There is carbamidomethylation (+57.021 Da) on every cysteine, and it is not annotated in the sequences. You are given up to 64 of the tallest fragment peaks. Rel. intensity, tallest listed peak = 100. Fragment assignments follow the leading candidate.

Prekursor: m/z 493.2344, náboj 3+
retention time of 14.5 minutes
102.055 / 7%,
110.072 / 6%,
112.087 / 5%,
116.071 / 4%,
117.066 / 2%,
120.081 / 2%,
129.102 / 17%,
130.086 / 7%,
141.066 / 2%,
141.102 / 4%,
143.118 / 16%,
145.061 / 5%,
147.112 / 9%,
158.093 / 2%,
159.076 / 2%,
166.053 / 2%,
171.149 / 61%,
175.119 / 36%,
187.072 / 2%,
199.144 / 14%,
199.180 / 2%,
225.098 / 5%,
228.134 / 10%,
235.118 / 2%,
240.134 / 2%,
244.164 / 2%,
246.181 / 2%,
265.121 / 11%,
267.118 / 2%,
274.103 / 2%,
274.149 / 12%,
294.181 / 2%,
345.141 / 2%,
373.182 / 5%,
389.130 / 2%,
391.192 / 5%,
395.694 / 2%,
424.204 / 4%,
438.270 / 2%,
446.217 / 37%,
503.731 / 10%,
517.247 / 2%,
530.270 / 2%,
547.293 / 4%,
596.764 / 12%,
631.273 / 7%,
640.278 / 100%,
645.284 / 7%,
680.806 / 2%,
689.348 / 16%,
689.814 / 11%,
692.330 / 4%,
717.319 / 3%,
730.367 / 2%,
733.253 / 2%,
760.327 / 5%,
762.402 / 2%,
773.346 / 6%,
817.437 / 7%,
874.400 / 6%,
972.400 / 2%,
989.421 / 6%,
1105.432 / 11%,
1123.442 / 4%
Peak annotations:
102.055 → imm(E)
112.087 → imm(R-NH3)
117.066 → int SG-CO
145.061 → int SG
158.093 → y1-NH3
159.076 → int GE-CO
171.149 → a2
175.119 → y1
187.072 → int GE
199.144 → b2
274.103 → int SGE
274.149 → y4²⁺
345.141 → int DTQ
373.182 → y3-H2O
389.130 → int SGED
391.192 → y3
395.694 → y6²⁺
446.217 → y7²⁺
503.731 → y8²⁺
530.270 → y4-NH3
547.293 → y4
596.764 → y10²⁺
631.273 → y11-H2O²⁺
640.278 → y11²⁺
680.806 → y12-H2O²⁺
689.814 → y12²⁺
773.346 → y6-NH3
874.400 → y7-NH3
989.421 → y8-NH3
Suggested sequence: VVSGEDTQDRTDR (secure, 99%)
Formula: C57H96N20O26 | Theoretical neutral mass: 1476.6805 Da | Precursor mass error: +0.6 ppm | Bonds covered: 9 of 12 | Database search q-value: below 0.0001 | Source protein: Eukaryotic translation initiation factor 3 subunit A (MEDL_7714, A0A8S3QB53) | Protein positions: 131-143 | Species: Mytilus edulis | Neutral mass: 1476.681 Da | Residues the ladder does not order: G4-E5, Q8-D9, T11-D12

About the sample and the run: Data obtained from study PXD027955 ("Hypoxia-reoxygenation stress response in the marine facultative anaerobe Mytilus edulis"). Sample from Mytilus edulis. Experimental condition: material: digestive gland mitochondria; extract: phosphoprotein enrichment; treatment: hypoxia-reoxygenation (10 min anoxia, 15 min reoxygenation). The protease used was trypsin. Mass spectrometer used: Q Exactive.